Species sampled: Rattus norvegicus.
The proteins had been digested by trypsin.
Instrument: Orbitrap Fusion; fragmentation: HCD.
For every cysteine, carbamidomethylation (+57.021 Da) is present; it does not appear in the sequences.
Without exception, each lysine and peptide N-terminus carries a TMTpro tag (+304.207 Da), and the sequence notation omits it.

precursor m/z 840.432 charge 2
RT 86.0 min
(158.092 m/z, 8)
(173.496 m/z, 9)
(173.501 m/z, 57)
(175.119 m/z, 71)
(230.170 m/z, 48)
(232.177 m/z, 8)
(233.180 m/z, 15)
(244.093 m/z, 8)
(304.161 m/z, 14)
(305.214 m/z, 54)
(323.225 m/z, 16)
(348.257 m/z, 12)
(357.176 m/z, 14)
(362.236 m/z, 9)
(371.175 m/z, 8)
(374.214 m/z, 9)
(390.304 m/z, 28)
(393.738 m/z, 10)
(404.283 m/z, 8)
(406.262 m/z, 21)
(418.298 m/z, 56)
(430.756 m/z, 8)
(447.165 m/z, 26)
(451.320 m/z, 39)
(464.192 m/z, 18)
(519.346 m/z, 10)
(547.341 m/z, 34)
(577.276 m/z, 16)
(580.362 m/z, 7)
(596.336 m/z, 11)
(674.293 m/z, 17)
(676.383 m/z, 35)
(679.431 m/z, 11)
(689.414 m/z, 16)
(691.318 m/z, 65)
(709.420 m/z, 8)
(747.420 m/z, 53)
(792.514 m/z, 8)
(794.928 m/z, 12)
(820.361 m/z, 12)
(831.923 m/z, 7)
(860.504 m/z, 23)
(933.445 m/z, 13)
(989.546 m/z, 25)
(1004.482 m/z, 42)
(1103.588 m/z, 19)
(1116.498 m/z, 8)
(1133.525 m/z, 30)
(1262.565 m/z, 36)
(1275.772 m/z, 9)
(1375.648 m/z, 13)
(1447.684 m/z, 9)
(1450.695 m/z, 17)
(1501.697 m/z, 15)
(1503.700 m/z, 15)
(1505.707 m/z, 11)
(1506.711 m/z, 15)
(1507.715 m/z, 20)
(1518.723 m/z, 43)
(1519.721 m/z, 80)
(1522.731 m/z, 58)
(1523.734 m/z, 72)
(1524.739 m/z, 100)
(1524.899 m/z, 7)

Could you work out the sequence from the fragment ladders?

The precursor m/z of 840.432 at charge 2+ translates to a neutral mass of 1678.849 Da.

Stepping through the y ions from the C-terminus, beginning from water plus a proton (19.018):
y1 175.119: +156.101 = R
y2 304.161: +129.042 = E
y3 464.192: +160.031 = C(+57.02)
y4 577.276: +113.084 = L/I
y5 691.318: +114.042 = N
y6 820.361: +129.043 = E
y7 933.445: +113.084 = L/I
y8 1004.482: +71.037 = A
y9 1133.525: +129.043 = E
y10 1262.565: +129.040 = E
Between the last y ion and the whole peptide (MH+): 417.29 = L/I with the terminal +304.21

b ladder, read from the N-terminal end, beginning with a proton (1.007):
b1 418.298: +417.291 = L/I with the terminal +304.21
b2 547.341: +129.043 = E
b3 676.383: +129.042 = E
b4 747.420: +71.037 = A
b5 860.504: +113.084 = L/I
b6 989.546: +129.042 = E
b7 1103.588: +114.042 = N

With a calculated mass of 1678.852 Da, LEEALENLCER is the matched peptide. The masses do not tell L from I, so that choice is not read from the ladders.

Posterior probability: 99%
Fragment annotation: 158.092 y1-NH3; 175.119 y1; 244.093 int EN; 304.161 y2; 305.214 tag ion; 357.176 int LEN; 390.304 a1; 418.298 b1; 447.165 y3-NH3; 464.192 y3; 519.346 a2; 547.341 b2; 577.276 y4; 674.293 y5-NH3; 676.383 b3; 691.318 y5; 747.420 b4; 820.361 y6; 831.923 p-NH3 2+; 860.504 b5; 933.445 y7; 989.546 b6; 1004.482 y8; 1103.588 b7; 1116.498 y9-NH3; 1133.525 y9; 1262.565 y10